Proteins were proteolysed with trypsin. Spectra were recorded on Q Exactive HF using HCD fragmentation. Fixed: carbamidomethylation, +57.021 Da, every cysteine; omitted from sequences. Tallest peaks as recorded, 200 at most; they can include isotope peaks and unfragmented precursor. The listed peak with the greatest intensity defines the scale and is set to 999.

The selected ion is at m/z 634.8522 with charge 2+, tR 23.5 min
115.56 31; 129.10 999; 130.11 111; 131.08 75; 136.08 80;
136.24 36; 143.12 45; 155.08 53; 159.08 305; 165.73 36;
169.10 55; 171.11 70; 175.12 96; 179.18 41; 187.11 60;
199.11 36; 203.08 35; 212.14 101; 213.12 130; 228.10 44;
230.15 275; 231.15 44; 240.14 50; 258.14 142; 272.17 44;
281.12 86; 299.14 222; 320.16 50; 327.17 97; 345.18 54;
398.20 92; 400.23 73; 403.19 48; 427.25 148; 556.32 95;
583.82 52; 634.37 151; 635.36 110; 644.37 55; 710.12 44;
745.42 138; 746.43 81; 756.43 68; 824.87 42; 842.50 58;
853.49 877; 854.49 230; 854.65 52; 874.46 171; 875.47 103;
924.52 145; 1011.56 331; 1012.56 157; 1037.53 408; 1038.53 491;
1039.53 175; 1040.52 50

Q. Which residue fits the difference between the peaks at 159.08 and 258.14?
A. The residue matching the gap of 99.06 is valine (V), residue mass 99.07.

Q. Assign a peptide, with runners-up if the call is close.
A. SAVSAPTVGVGAPR - near certain, 99%

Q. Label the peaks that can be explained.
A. a(2) 131.08, internal AV-CO 143.12, b(2) 159.08, internal AP 169.10, internal AV 171.11, y(1) 175.12, internal VS 187.11, internal PT 199.11, a(3) 230.15, a(3) isotope 231.15, b(3)-H2O 240.14, b(3) 258.14, y(2) 272.17, b(4)-H2O 327.17, b(4) 345.18, b(5)-H2O 398.20, y(4) 400.23, y(9)^2+ 427.25, y(6) 556.32, y(8) 756.43, y(9) 853.49, y(9) isotope 854.49, y(10) 924.52, y(11) 1011.56, y(11) isotope 1012.56

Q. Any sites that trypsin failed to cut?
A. None were missed.

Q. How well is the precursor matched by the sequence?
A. The calculated m/z comes out at 634.8515, for an error of +1.1 ppm.

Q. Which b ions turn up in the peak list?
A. b2, b3 and b4.

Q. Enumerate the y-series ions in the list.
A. y1, y2, y4, y6, y8, y9, y10 and y11.